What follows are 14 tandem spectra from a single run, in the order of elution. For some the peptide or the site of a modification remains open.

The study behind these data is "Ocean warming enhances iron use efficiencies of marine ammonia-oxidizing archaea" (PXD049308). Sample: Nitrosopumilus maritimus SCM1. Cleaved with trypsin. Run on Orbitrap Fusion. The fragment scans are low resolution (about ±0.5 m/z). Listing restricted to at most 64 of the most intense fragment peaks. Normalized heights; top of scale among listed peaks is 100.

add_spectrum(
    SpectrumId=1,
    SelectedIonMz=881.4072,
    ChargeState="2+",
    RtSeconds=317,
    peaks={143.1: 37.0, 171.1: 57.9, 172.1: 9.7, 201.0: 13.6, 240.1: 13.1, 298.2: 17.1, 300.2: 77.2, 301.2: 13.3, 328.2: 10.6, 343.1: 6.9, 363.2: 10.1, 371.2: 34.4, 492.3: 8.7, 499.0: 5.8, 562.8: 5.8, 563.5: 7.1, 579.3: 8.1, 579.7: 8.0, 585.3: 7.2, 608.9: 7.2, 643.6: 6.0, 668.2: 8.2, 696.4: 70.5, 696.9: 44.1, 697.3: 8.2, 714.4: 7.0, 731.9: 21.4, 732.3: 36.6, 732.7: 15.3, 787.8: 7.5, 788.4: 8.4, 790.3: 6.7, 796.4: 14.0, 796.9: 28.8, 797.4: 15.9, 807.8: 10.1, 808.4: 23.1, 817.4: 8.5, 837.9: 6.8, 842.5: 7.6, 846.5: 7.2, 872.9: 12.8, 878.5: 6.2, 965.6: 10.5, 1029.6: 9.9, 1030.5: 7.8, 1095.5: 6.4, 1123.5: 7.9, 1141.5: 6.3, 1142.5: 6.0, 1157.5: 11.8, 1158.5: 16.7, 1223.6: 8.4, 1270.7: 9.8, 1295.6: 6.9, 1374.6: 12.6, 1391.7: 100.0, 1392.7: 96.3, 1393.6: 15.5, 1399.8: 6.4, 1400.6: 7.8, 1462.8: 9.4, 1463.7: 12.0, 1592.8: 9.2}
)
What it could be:
1. AVEAPAEESKEEEKSE (confidence 0.99)
Ion assignments: 143.1 a2, 171.1 b2, 300.2 b3, 343.1 a4, 363.2 y3, 371.2 b4, 492.3 y4, 668.2 b7, 696.4 y12++, 731.9 y13++, 796.9 y14++, 797.4 b8, 807.8 b15++, 878.5 y7, 965.6 y8, 1123.5 b11-H2O, 1141.5 b11, 1223.6 y10, 1270.7 b12, 1374.6 y12-NH3, 1391.7 y12, 1392.7 y12 13C, 1399.8 b13, 1462.8 y13

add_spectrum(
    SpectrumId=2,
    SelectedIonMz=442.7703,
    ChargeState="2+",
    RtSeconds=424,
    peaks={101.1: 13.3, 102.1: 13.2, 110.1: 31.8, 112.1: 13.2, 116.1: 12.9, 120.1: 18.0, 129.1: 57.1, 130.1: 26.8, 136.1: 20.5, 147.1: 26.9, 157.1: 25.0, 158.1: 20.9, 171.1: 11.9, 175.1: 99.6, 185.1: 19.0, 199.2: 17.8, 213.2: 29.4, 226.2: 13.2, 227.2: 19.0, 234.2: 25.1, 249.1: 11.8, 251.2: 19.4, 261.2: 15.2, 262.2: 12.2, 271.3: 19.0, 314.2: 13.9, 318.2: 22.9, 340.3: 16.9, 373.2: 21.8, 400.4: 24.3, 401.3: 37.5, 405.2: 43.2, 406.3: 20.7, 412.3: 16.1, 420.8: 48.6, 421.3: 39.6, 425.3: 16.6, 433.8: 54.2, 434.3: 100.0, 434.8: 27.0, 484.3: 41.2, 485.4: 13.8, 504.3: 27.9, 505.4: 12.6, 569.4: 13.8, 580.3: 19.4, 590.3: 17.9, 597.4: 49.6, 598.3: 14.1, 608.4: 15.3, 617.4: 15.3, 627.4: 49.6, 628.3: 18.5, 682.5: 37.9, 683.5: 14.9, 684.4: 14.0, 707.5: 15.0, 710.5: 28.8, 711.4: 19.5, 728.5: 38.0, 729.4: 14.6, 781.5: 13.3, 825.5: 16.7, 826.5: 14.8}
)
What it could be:
1. RTPEIIR (confidence 0.99)
Ion assignments: 129.1 a1, 175.1 y1, 271.3 y2-NH3, 314.2 y5++, 401.3 y3, 433.8 precursor-H2O++, 484.3 b4, 485.4 b4 13C, 580.3 b5-NH3, 597.4 b5, 598.3 b5 13C, 627.4 y5, 628.3 y5 13C, 710.5 b6, 728.5 y6, 729.4 y6 13C

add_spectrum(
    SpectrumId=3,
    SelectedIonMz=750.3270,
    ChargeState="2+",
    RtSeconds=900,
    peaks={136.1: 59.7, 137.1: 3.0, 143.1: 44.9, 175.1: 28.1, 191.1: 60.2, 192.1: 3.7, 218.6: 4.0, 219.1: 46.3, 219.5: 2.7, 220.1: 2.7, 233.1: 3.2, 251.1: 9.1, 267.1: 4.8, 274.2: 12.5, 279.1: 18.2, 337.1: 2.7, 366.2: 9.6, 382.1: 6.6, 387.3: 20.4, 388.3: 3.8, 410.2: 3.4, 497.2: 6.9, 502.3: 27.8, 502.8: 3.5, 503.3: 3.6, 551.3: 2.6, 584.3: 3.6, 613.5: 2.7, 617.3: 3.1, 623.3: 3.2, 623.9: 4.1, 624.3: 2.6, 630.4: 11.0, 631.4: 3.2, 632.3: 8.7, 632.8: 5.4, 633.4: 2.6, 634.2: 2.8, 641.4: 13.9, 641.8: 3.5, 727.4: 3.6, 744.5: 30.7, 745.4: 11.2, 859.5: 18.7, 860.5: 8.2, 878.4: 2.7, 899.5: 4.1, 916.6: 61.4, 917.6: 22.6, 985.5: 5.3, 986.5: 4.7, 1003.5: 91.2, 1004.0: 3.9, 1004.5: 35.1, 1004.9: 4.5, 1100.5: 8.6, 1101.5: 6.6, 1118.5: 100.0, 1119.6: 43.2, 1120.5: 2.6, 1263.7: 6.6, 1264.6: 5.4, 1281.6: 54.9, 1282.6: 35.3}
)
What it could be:
1. SMYDSGDNQDLVR (confidence 0.99)
Ion assignments: 136.1 imm(Y), 175.1 y1, 191.1 a2, 219.1 b2, 274.2 y2, 382.1 b3, 387.3 y3, 388.3 y3 13C, 497.2 b4, 502.3 y4, 584.3 b5, 613.5 y5-NH3, 623.3 b6-H2O, 630.4 y5, 631.4 y5 13C, 632.3 y11-H2O++, 641.4 b6 or y11++, 727.4 y6-NH3, 744.5 y6, 745.4 y6 13C, 859.5 y7, 860.5 y7 13C, 899.5 y8-NH3, 916.6 y8, 917.6 y8 13C, 985.5 y9-H2O, 1003.5 y9, 1100.5 y10-H2O, 1118.5 y10, 1119.6 y10 13C, 1263.7 y11-H2O, 1281.6 y11, 1282.6 y11 13C

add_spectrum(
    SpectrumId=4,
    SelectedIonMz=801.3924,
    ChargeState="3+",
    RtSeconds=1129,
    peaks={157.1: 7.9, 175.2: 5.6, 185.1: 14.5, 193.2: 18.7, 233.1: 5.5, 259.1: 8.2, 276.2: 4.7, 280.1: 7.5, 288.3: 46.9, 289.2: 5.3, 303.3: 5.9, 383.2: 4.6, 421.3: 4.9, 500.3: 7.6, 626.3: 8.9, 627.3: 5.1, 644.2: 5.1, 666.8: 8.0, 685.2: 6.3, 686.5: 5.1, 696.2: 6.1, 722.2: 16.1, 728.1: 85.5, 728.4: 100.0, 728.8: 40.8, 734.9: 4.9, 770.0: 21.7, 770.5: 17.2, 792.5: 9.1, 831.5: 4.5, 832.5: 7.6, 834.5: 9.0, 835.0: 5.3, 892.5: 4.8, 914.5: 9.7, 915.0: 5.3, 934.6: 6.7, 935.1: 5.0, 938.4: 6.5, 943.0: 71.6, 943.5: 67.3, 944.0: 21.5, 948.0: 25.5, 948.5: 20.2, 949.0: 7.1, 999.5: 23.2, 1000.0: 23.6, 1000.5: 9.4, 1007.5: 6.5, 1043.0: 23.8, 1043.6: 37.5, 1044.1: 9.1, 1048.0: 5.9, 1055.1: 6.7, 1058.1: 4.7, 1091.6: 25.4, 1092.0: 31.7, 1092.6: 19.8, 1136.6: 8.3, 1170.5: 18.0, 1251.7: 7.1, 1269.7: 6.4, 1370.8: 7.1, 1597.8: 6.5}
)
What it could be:
1. GYPSIGC(+57.02)EPC(+57.02)TRPIKPGEDIR (confidence 0.99)
Ion assignments: 157.1 y1-H2O, 175.2 y1, 193.2 a2, 288.3 y2, 500.3 b5-H2O, 666.8 y17+++, 686.5 y6, 722.2 y19-H2O+++, 728.4 y19+++, 770.0 y13++, 834.5 y14++, 914.5 y15++, 943.0 y16++, 999.5 y17++, 1007.5 y9-NH3, 1043.0 y18++, 1058.1 b19++, 1092.0 y19++

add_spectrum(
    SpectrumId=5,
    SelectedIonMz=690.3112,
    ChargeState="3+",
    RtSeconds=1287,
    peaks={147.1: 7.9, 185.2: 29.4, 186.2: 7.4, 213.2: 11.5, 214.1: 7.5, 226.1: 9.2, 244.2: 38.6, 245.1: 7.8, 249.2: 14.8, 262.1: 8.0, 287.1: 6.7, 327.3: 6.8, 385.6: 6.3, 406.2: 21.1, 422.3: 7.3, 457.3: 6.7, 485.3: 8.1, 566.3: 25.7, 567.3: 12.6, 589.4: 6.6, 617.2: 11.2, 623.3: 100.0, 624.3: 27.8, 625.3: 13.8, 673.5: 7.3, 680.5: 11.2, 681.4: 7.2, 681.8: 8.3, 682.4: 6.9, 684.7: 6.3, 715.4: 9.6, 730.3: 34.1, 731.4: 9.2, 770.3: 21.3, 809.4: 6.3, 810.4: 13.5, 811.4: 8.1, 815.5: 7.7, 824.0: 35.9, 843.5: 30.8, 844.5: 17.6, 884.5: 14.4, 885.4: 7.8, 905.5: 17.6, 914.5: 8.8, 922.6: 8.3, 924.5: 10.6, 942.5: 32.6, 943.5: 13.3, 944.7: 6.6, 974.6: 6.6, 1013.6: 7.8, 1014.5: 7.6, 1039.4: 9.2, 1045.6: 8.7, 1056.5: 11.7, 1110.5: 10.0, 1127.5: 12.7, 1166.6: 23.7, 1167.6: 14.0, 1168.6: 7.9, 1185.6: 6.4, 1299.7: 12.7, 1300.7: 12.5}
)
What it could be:
1. YDNSHILVAGDNFGC(+57.02)GSSR (confidence 0.99)
Ion assignments: 244.2 y2-H2O, 262.1 y2, 385.6 y7++, 406.2 y4, 422.3 b7++, 566.3 y5, 567.3 y5 13C, 617.2 b5, 623.3 y6, 624.3 y6 13C, 684.7 precursor-H2O+++, 730.3 b6, 731.4 b6 13C, 770.3 y7, 815.5 a7, 843.5 b7, 844.5 b7 13C, 884.5 y8, 885.4 y8 13C, 924.5 b8-H2O, 942.5 b8, 943.5 b8 13C, 1013.6 b9, 1039.4 y10-NH3, 1056.5 y10, 1110.5 y11-NH3, 1127.5 y11, 1185.6 b11, 1299.7 b12, 1300.7 b12 13C

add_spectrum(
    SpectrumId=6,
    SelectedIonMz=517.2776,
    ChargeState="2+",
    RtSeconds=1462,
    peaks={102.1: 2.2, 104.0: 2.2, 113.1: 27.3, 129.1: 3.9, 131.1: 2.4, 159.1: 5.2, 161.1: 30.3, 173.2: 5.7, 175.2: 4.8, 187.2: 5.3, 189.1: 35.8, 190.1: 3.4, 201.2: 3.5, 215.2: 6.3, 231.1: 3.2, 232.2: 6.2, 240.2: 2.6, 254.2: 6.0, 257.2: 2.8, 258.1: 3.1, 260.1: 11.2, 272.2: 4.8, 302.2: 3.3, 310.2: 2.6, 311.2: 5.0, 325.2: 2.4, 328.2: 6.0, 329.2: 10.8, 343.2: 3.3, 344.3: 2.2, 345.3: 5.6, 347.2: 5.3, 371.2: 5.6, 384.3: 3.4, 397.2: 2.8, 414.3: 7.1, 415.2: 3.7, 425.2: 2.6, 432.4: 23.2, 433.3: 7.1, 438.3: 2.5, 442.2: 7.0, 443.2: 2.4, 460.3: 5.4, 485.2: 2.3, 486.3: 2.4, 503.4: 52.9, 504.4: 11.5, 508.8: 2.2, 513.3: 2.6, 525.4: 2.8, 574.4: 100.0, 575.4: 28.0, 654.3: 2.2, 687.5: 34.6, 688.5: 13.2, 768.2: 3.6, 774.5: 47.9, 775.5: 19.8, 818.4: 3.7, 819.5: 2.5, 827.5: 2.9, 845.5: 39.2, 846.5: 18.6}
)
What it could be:
1. GMASLAASIGR (confidence 0.99)
Ion assignments: 104.0 imm(M), 161.1 a2, 175.2 y1, 189.1 b2, 215.2 y2-NH3, 260.1 b3, 328.2 y3-NH3, 329.2 b4-H2O, 345.3 y3, 347.2 b4, 432.4 y4, 433.3 y4 13C, 442.2 b5-H2O, 443.2 b5-H2O 13C, 460.3 b5, 486.3 y5-NH3, 503.4 y5, 504.4 y5 13C, 513.3 b6-H2O, 574.4 y6, 575.4 y6 13C, 687.5 y7, 688.5 y7 13C, 774.5 y8, 775.5 y8 13C, 827.5 y9-H2O, 845.5 y9, 846.5 y9 13C

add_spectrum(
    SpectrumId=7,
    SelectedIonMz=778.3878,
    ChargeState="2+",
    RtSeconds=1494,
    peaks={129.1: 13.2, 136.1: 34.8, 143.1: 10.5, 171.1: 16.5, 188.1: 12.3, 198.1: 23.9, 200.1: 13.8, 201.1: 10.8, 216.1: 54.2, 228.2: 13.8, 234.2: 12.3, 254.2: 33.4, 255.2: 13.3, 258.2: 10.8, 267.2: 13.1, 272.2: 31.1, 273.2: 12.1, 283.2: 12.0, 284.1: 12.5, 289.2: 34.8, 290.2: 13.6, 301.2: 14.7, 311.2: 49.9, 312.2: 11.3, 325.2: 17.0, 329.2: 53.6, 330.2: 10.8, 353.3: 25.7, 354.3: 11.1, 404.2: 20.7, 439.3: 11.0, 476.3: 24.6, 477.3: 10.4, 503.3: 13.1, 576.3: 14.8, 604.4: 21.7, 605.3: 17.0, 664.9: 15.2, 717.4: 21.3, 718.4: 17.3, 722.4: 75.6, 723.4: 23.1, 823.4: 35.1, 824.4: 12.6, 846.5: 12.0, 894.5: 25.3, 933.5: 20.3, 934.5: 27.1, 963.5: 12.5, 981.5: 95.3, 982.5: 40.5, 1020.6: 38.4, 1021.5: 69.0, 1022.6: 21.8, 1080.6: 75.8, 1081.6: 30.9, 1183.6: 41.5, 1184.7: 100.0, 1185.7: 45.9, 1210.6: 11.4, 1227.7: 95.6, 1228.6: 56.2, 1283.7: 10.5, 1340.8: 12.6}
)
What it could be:
1. NTIFVSATPADYEK (confidence 0.99)
Ion assignments: 129.1 y1-H2O, 136.1 imm(Y), 188.1 a2, 198.1 b2-H2O, 216.1 b2, 258.2 y2-H2O, 301.2 a3, 311.2 b3-H2O, 329.2 b3, 439.3 y3, 476.3 b4, 477.3 b4 13C, 722.4 y6, 723.4 y6 13C, 823.4 y7, 824.4 y7 13C, 894.5 y8, 963.5 y9-H2O, 981.5 y9, 982.5 y9 13C, 1080.6 y10, 1081.6 y10 13C, 1210.6 y11-NH3, 1227.7 y11, 1228.6 y11 13C, 1340.8 y12

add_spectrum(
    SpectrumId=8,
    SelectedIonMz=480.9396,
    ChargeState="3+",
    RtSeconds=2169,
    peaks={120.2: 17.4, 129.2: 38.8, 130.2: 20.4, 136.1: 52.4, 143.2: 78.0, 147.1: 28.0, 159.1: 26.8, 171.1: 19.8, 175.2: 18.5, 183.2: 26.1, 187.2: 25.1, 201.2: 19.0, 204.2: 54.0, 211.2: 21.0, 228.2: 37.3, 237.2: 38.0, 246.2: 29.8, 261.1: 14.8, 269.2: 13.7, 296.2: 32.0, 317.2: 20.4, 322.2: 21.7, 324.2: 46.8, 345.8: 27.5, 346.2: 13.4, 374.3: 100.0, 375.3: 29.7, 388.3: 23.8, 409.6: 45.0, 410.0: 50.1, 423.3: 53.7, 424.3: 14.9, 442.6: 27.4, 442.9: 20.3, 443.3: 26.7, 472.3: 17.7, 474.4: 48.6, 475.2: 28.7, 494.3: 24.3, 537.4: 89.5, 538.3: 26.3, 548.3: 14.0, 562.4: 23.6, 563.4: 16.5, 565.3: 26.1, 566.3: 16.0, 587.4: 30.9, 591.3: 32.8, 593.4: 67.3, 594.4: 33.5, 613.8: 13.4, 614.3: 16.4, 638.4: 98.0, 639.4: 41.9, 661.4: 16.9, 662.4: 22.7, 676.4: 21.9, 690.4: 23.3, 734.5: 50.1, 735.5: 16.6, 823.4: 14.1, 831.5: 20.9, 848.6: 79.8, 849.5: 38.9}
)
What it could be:
1. GLWHVPITYGLGK (confidence 0.99)
Ion assignments: 129.2 y1-H2O, 136.1 imm(Y), 143.2 a2, 147.1 y1, 159.1 imm(W), 171.1 b2, 187.2 y2-NH3, 204.2 y2, 269.2 y5++, 317.2 y3, 345.8 b6++, 374.3 y4, 375.3 y4 13C, 474.4 y9++, 494.3 b4, 537.4 y5, 538.3 y5 13C, 565.3 a5, 593.4 b5, 594.4 b5 13C, 638.4 y6, 639.4 y6 13C, 690.4 b6, 831.5 y8-NH3, 848.6 y8, 849.5 y8 13C

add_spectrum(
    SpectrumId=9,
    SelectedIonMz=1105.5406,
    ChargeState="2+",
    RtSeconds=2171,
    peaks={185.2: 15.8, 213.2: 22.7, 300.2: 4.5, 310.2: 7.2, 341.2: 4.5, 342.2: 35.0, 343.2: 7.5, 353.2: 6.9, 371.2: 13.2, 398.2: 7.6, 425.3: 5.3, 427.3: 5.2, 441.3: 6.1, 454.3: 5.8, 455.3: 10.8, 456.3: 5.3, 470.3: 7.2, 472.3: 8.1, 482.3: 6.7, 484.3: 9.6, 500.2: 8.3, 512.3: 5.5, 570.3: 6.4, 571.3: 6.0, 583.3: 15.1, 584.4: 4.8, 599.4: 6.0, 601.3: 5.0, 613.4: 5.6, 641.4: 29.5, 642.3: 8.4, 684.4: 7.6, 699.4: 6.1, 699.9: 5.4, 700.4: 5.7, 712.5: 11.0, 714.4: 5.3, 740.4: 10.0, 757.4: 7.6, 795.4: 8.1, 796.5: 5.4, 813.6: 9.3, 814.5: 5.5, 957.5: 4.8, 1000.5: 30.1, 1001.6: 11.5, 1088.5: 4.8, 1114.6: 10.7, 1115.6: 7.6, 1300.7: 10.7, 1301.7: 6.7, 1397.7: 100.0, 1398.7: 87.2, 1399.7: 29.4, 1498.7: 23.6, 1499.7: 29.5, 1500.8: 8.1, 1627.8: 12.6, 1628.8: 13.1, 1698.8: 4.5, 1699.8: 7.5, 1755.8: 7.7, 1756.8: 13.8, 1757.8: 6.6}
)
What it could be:
1. LVELGAETPGENPYVAEMYK (confidence 0.99)
Ion assignments: 185.2 a2, 213.2 b2, 310.2 y2, 342.2 b3, 427.3 a4, 441.3 y3, 455.3 b4, 484.3 a5, 512.3 b5, 570.3 y4, 583.3 b6, 584.4 b6 13C, 613.4 y10-H2O++, 641.4 y5, 642.3 y5 13C, 684.4 a7, 699.4 y12++, 712.5 b7, 740.4 y6, 795.4 b8-H2O, 813.6 b8, 1000.5 y8, 1001.6 y8 13C, 1114.6 y9, 1115.6 y9 13C, 1300.7 y11, 1301.7 y11 13C, 1397.7 y12, 1398.7 y12 13C, 1498.7 y13, 1627.8 y14, 1628.8 y14 13C, 1698.8 y15, 1755.8 y16

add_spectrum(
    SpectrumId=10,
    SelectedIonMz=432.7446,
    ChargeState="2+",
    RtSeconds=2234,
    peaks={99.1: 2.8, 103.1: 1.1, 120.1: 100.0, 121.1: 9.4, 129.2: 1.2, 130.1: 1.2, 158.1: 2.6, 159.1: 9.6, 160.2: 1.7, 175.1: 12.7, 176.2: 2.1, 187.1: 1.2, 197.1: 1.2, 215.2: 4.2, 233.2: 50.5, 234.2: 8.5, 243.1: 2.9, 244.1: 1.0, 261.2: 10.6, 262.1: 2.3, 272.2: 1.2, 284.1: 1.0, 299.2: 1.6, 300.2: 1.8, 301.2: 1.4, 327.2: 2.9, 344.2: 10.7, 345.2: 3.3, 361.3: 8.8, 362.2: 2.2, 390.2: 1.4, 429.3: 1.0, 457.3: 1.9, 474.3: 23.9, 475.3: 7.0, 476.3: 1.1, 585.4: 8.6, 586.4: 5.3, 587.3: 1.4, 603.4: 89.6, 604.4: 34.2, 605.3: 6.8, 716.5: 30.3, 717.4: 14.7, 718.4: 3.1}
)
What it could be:
1. FITELNK (confidence 0.95)
Ion assignments: 233.2 a2, 261.2 y2 or b2, 344.2 b3-H2O, 362.2 b3, 604.4 y5 or b5, 717.4 y6, 718.4 b6

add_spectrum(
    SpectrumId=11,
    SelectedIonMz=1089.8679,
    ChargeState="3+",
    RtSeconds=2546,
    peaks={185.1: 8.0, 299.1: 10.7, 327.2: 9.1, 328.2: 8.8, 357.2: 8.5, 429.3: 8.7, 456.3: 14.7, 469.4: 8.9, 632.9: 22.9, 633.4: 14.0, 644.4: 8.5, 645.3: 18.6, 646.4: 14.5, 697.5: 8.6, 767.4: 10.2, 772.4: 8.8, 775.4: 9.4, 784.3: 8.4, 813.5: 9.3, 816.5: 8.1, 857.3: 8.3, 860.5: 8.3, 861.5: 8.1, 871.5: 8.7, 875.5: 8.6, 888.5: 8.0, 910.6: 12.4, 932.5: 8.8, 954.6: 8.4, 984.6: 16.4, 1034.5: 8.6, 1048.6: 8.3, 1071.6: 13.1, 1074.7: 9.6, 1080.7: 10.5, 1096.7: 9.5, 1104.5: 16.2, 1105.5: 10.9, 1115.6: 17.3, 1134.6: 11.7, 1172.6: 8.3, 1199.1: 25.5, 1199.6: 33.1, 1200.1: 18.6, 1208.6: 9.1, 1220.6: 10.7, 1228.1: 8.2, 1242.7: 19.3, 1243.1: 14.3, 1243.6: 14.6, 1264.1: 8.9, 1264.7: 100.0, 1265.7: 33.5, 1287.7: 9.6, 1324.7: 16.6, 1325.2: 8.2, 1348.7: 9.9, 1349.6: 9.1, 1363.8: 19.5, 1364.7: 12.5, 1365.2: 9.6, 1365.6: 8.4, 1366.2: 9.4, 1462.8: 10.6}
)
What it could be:
1. YYETNLSPC(+57.02)GLSEQYVVPAWNVSHGGVLK (confidence 0.90)
Ion assignments: 299.1 a2, 327.2 b2, 456.3 b3 or y5-NH3, 632.9 y12++, 697.5 y7, 767.4 b6-NH3, 784.3 b6, 871.5 b7, 910.6 y9, 1096.7 y10, 1199.1 y22++, 1242.7 y23++, 1264.7 y12, 1265.7 y12 13C, 1363.8 y13, 1364.7 y13 13C, 1462.8 y14

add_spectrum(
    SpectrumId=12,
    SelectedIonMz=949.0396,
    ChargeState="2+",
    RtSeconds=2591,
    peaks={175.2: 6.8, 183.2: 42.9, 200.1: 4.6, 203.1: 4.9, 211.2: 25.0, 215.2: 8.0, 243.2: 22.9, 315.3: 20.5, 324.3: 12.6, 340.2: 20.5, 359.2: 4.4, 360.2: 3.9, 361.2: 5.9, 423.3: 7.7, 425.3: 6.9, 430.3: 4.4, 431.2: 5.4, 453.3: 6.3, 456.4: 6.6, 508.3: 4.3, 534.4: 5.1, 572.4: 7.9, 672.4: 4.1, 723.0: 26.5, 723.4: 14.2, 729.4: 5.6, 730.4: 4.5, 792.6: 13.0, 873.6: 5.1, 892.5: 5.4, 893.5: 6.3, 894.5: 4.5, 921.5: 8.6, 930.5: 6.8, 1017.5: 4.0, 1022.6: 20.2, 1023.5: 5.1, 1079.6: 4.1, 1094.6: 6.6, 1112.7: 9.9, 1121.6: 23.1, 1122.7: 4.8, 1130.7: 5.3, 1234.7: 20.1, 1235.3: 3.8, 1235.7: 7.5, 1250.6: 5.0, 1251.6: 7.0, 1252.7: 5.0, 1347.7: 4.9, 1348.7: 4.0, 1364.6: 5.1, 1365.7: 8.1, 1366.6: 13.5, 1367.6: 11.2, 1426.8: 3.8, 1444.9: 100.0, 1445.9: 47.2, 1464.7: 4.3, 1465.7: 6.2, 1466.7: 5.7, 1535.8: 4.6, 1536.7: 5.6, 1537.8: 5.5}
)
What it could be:
1. LEPIPIIVTEGYGSIPAK (confidence 0.99)
Ion assignments: 200.1 y2-H2O, 215.2 a2, 243.2 b2, 315.3 y3, 340.2 b3, 425.3 a4, 453.3 b4, 572.4 y6, 723.0 y14++, 792.6 y8, 892.5 y17++, 921.5 y9, 1022.6 y10, 1023.5 y10 13C, 1121.6 y11, 1122.7 y11 13C, 1234.7 y12, 1347.7 y13, 1348.7 y13 13C, 1426.8 y14-H2O, 1444.9 y14, 1445.9 y14 13C

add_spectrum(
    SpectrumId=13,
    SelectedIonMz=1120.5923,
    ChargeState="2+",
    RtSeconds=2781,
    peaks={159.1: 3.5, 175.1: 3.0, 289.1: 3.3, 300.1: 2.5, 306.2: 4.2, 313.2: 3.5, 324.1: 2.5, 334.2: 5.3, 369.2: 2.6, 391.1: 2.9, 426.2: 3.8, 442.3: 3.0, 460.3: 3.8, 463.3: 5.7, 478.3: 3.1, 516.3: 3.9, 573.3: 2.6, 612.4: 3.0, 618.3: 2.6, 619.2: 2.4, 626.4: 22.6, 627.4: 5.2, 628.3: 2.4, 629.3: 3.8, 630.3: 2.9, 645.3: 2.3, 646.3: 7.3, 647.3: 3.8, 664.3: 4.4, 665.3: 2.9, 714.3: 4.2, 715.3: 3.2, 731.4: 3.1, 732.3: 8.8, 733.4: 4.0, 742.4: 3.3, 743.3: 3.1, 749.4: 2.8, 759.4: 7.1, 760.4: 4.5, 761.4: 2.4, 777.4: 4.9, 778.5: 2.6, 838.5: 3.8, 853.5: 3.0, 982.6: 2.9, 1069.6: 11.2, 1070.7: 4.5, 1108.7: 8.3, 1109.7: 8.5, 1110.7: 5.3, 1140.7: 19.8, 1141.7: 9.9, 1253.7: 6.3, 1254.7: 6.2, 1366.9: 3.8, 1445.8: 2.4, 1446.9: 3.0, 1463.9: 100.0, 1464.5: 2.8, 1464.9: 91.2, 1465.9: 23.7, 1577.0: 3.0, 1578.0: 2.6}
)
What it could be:
1. WFENSIPLIASENIPSPAVR (confidence 0.99)
Ion assignments: 175.1 y1, 306.2 a2, 334.2 b2, 442.3 y4, 463.3 b3, 626.4 y6, 646.3 b5-H2O, 664.3 b5, 732.3 y14++, 749.4 a6, 759.4 b6-H2O, 777.4 b6, 778.5 b6 13C, 853.5 y8, 982.6 y9, 1069.6 y10, 1070.7 y10 13C, 1140.7 y11, 1141.7 y11 13C, 1253.7 y12, 1254.7 y12 13C, 1366.9 y13, 1445.8 y14-H2O, 1446.9 y14-NH3, 1463.9 y14, 1577.0 y15, 1578.0 y15 13C

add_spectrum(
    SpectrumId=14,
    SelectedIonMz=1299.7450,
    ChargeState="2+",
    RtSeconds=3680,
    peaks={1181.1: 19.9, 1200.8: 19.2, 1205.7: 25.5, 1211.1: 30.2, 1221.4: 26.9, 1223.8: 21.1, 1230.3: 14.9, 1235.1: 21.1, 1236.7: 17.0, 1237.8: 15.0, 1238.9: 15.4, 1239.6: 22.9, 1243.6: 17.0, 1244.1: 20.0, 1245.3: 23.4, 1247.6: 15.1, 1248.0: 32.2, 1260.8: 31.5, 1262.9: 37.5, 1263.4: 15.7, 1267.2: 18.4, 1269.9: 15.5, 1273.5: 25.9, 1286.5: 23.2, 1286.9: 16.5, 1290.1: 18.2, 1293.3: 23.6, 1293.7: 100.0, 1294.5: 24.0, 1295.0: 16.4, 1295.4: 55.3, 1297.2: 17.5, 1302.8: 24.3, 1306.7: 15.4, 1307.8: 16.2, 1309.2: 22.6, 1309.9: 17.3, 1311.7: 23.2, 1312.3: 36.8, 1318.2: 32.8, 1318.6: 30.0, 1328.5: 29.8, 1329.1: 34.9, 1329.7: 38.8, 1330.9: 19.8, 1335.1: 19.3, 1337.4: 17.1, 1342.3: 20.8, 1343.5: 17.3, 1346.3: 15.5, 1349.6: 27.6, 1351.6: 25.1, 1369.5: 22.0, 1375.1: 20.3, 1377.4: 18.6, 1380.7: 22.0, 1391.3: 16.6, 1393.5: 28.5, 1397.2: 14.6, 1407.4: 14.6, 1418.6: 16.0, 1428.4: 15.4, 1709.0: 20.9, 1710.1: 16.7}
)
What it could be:
1. SIVVQSIYPPVDTNLIQALSLISK (confidence 0.60)
Ion assignments: 1709.0 y16, 1710.1 y16 13C